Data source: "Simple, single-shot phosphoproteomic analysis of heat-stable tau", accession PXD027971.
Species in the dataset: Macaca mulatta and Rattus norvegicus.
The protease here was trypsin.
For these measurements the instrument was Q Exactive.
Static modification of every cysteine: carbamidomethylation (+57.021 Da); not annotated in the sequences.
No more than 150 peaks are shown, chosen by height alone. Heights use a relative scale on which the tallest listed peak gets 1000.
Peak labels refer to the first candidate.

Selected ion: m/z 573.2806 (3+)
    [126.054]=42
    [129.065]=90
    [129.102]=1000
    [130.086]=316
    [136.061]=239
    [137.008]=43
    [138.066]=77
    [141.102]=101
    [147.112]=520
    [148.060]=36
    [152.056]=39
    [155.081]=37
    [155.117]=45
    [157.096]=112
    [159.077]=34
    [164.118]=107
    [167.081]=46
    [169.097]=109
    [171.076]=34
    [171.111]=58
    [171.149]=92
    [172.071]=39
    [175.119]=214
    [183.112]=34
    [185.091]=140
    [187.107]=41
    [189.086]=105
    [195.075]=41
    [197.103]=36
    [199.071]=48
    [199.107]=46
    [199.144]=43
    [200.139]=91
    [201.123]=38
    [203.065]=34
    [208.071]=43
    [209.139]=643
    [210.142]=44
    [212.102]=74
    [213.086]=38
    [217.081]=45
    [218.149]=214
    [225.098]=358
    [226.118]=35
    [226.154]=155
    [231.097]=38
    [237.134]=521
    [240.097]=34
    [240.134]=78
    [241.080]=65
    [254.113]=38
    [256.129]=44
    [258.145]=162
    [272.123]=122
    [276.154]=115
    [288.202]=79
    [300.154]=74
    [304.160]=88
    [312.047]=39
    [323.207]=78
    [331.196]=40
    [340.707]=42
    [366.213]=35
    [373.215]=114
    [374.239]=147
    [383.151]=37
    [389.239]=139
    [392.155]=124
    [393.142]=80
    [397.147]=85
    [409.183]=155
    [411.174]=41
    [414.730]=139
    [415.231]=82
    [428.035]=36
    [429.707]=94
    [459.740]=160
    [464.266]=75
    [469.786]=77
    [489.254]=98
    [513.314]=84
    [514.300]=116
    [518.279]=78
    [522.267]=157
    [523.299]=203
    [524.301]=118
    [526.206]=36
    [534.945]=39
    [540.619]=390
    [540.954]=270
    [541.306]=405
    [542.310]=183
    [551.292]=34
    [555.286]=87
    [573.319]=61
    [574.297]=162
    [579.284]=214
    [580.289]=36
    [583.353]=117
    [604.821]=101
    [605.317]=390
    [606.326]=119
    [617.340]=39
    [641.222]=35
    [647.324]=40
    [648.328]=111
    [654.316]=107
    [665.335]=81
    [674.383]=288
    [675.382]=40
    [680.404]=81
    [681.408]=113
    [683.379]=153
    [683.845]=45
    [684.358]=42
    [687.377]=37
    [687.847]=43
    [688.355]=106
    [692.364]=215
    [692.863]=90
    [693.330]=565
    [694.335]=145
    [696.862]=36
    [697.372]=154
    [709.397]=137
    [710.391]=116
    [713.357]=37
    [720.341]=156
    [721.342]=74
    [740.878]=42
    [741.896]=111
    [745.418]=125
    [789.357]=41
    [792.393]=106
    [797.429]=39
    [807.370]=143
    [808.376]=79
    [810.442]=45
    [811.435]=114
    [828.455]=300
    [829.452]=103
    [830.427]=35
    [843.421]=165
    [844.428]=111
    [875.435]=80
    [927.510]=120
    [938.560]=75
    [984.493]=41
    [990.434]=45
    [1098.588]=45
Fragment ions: 129.102: y1-H2O, 130.086: y1-NH3, 147.112: y1, 200.139: y2-H2O, 201.123: y2-NH3, 209.139: a2, 210.142: a2 isotope, 218.149: y2, 237.134: b2, 272.123: int. VGD, 373.215: y8++, 374.239: y4, 409.183: b4, 414.730: y9-H3PO4++, 415.231: y9-H3PO4++ isotope, 464.266: y10-H3PO4++, 522.267: b5, 540.619: precursor-H3PO4+++, 540.954: precursor-H3PO4+++ isotope, 551.292: a6, 579.284: b6, 580.289: b6 isotope, 665.335: a7, 674.383: y7, 675.382: y7 isotope, 692.364: y15-H3PO4++, 692.863: y15-H3PO4++ isotope, 693.330: b7, 694.335: b7 isotope, 741.896: y16-H3PO4++, 745.418: y8, 792.393: b8, 828.455: y9-H3PO4, 829.452: y9-H3PO4 isotope, 875.435: b9-H3PO4, 1098.588: y12-H3PO4
Best match: HVGDLGNVT[Phospho]AGKDGVAK (confidence 99%)
PTMs: phosphorylation on T9; Monoisotopic mass: 1716.8196 Da; Error: +0.2 ppm; Bond coverage: 11 of 16; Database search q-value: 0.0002; Observed mass: 1716.820 Da